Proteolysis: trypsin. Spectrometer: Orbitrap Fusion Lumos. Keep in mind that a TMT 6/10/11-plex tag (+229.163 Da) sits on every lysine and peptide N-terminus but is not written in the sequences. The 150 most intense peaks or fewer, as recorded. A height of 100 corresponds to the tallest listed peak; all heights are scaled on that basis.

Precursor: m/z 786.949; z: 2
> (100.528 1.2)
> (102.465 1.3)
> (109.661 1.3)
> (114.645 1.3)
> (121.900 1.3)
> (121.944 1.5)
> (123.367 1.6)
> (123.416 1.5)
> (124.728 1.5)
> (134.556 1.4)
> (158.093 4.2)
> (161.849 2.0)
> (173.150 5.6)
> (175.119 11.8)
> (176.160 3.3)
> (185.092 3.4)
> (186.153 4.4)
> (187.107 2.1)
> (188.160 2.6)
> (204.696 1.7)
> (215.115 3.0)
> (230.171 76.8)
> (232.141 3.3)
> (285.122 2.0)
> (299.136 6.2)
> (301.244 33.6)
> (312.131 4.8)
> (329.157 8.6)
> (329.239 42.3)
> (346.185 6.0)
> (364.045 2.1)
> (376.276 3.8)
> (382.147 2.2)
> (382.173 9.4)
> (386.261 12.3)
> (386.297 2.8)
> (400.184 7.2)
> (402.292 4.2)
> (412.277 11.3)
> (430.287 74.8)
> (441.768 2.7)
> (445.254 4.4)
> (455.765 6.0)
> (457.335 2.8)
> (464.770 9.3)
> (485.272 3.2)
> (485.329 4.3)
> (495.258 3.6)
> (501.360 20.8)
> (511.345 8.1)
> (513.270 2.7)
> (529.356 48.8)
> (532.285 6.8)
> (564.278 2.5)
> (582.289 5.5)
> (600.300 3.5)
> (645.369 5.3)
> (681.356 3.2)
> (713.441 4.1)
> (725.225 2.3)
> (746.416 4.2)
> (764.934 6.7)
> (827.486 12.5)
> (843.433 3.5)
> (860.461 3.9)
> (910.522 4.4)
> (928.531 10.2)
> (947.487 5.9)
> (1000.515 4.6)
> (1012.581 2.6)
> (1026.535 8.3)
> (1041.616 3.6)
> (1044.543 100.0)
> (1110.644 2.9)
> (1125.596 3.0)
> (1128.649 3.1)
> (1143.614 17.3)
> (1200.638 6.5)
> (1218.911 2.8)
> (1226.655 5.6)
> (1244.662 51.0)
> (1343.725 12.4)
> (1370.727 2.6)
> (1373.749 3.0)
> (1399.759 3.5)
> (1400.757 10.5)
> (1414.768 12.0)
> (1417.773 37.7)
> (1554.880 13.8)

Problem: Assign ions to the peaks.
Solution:
y1: 175.12
y2: 232.14
y3: 346.19
y4: 445.25
y5: 532.29
y6: 645.37
y7: 746.42
y8: 860.46
y9: 947.49
y10: 1044.54
y11: 1143.61
y12: 1244.66
b1: 329.24
b2: 430.29
b3: 529.36
b5: 713.44
b6: 827.49
b7: 928.53
b8: 1041.62
b9: 1128.65
y1-17: 158.09
y2-17: 215.12
y3-17: 329.16
y8-17: 843.43
y10-18: 1026.54
y11-18: 1125.60
y12-18: 1226.66
b2-18: 412.28
b3-18: 511.35
b7-18: 910.52
b9-18: 1110.64
a1: 301.24
a2: 402.29
a3: 501.36
internal PS: 185.09
internal SV: 187.11
internal PSN: 299.14
internal PSNT: 400.18
internal PSNTI: 513.27
internal PSNTIS: 600.30
whole tag: 230.17

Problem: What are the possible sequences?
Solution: VTVPSNTISVNGR
Assignment confidence: 99%
Alternatives: none

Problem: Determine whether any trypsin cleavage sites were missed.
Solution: Count: 0.

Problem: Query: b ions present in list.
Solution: b1, b2, b3, b5, b6, b7, b8 and b9.

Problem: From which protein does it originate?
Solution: Cordon-bleu ubiquitin-like domain-containing protein (A0A8C0TMM2), residues 1364 to 1376 (shared; other genes: 15).